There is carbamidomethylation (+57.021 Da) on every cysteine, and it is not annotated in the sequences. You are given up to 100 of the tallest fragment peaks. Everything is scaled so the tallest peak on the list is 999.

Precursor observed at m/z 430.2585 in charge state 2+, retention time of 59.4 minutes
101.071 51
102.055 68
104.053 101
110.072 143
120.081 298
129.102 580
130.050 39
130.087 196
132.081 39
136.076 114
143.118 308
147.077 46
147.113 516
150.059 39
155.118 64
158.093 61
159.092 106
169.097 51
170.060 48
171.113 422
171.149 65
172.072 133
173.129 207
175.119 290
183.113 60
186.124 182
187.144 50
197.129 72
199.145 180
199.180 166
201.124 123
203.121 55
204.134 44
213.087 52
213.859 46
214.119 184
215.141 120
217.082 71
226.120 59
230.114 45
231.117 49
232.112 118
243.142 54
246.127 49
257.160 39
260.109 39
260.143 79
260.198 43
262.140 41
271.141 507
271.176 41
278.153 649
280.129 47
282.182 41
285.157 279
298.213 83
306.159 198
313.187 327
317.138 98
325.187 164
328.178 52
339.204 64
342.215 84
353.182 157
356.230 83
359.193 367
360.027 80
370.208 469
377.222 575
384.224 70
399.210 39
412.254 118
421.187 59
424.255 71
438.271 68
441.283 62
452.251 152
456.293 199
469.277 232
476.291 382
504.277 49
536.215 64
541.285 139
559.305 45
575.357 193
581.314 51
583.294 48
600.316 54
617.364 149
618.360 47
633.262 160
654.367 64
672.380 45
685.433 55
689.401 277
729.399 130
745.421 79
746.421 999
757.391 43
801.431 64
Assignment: LGNVVVMK (99%)
Modified residues: none
Theoretical neutral mass: 858.4997 Da
Precursor error: +3.2 ppm
Matched intensity: 51%
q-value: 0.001
Observed mass: 858.502 Da
Specificity: one end was not made by the enzyme
Order not shown by the fragments: none
Matched peaks:
immonium M	104.053
y1-H2O	129.102
y1-NH3	130.087
a2	143.118
y1	147.113
b2	171.113
a3	257.160
y2-H2O	260.143
int GNV	271.141
y2	278.153
b3	285.157
int VVV	298.213
int NVV	313.187
a4	356.230
int GNVV	370.208
y3	377.222
b4	384.224
int NVVV	412.254
y4	476.291
y5	575.357
y6-NH3	672.380
y6	689.401
y7-NH3	729.399
y7	746.421

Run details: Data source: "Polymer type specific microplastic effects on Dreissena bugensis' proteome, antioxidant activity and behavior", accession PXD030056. This sample is of Dreissena rostriformis bugensis origin. The sample: material: digestive gland. Protease used: trypsin. Spectrometer: Q Exactive HF-X.